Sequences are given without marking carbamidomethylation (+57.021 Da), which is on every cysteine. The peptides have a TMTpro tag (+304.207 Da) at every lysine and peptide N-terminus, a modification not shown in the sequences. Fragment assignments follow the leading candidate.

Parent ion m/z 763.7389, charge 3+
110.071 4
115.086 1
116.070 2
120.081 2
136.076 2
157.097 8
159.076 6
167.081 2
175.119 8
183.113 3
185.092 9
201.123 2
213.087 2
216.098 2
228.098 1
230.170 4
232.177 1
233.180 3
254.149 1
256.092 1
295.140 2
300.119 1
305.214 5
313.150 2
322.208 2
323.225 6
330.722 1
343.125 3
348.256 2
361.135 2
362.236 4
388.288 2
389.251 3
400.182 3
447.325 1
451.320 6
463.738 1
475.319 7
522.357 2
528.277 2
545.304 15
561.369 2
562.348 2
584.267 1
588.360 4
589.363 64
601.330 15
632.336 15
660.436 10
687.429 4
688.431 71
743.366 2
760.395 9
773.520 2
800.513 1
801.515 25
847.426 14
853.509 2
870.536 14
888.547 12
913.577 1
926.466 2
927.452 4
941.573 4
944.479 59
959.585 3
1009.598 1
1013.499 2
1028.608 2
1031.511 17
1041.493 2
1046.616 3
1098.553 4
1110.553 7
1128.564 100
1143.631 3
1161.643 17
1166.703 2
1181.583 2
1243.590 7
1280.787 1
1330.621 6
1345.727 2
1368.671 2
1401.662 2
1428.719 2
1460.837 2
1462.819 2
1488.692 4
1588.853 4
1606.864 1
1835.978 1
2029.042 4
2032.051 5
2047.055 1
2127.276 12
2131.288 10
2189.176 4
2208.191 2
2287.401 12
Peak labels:
* 175.12 = y1 +R
* 545.30 = y5
* 632.34 = y6 +S
* 760.40 = y7 +Q
* 847.43 = y8 +S
* 944.48 = y9 +P
* 1031.51 = y10 +S
* 1128.56 = y11 +P
* 1243.59 = y12 +D
* 1330.62 = y13 +S
* 1401.66 = y14 +A
* 1488.69 = y15 +S
* 362.24 = b1 +G
* 475.32 = b2 +L
* 589.36 = b3 +N
* 688.43 = b4 +V
* 801.52 = b5 +L
* 888.55 = b6 +S
* 959.59 = b7 +A
* 1046.62 = b8 +S
* 1161.64 = b9 +D
* 1345.73 = b11 +PS
* 528.28 = y5-NH3
* 743.37 = y7-NH3
* 926.47 = y9-H2O
* 927.45 = y9-NH3
* 463.74 = y9-H2O++
* 1013.50 = y10-H2O
* 1110.55 = y11-H2O
* 870.54 = b6-H2O
* 941.57 = b7-H2O
* 1028.61 = b8-H2O
* 1143.63 = b9-H2O
* 447.33 = a2
* 561.37 = a3
* 660.44 = a4
* 773.52 = a5
* 157.10 = int(PS-CO)
* 159.08 = int(SA)
* 167.08 = int(PS-H2O)
* 183.11 = int(LS-H2O)
* 185.09 = int(PS)
* 201.12 = int(LS)
* 213.09 = int(DP)
* 216.10 = int(SQ)
* 295.14 = int(PSQ-H2O)
* 300.12 = int(SDP)
* 313.15 = int(PSQ)
* 361.14 = int(SASD)
* 400.18 = int(SPSQ)
* 584.27 = int(PSPSQS)
* 305.21 = cleaved tag
Proposed sequence: GLNVLSASDPSPSQSPSSVR
Estimated probability: 99%
Mods: only the fixed ones | Formula: C90[13C]7H162N26[15N]2O35 | Precursor mass error: +0.7 ppm | Explained intensity: 78% | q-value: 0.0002 | Taxon: Rattus norvegicus | Order taken from the database: P16-V19

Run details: Organism of origin: Rattus norvegicus. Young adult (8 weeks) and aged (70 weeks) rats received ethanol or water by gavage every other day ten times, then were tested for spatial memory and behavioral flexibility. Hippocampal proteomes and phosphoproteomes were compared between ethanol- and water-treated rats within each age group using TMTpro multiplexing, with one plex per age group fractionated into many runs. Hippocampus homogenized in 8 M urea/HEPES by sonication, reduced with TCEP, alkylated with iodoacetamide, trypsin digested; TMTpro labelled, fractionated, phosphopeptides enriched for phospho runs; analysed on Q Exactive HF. Recorded for this sample: material: hippocampus; time: aged (70 weeks old at start); tmt mix: ethanol gavage and water gavage rats; fraction: 17. Proteolysis: trypsin. Instrument: Q Exactive HF.